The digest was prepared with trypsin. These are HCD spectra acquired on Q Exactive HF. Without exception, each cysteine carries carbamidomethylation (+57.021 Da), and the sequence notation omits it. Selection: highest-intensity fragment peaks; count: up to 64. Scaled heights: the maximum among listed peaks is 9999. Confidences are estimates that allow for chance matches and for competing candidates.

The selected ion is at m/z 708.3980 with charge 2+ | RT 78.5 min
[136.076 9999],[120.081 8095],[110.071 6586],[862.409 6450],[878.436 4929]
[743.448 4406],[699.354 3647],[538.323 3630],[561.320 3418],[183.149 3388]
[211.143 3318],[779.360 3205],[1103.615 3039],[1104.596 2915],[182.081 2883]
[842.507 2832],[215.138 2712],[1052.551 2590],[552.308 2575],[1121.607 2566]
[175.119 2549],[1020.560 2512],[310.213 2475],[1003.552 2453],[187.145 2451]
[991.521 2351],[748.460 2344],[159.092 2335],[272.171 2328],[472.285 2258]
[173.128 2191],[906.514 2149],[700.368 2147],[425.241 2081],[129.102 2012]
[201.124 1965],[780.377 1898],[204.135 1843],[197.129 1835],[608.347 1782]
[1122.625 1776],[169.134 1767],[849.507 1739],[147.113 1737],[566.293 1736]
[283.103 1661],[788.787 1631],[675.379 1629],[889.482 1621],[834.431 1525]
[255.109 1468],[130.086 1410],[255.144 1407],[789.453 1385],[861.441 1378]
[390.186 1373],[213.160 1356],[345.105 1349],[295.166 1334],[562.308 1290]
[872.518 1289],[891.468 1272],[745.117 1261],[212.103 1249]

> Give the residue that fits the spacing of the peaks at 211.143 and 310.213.
The residue matching the gap of 99.070 is valine (V), residue mass 99.068.

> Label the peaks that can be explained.
m/z 182.08: y1
m/z 295.17: y2
m/z 211.14: b2
m/z 310.21: b3
m/z 538.32: b5
m/z 748.46: b7
m/z 849.51: b8
m/z 906.51: b9
m/z 1020.56: b10
m/z 1121.61: b11
m/z 861.44: y8-NH3
m/z 1003.55: b10-NH3
m/z 1103.62: b11-H2O
m/z 1104.60: b11-NH3
m/z 183.15: a2
m/z 425.24: PVID internal
m/z 136.08: imm(Y)

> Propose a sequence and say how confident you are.
LPVIDPLTGNTLY
Confidence: 90%
Other candidates: none

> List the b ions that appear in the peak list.
b2, b3, b5, b7, b8, b9, b10 and b11.

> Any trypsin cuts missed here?
None were missed.

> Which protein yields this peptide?
5'-AMP-activated protein kinase subunit gamma-1 (SMAX5B_014217, A0A2U9BGR3), residues 451 to 463; number of other genes with the same peptide: 3.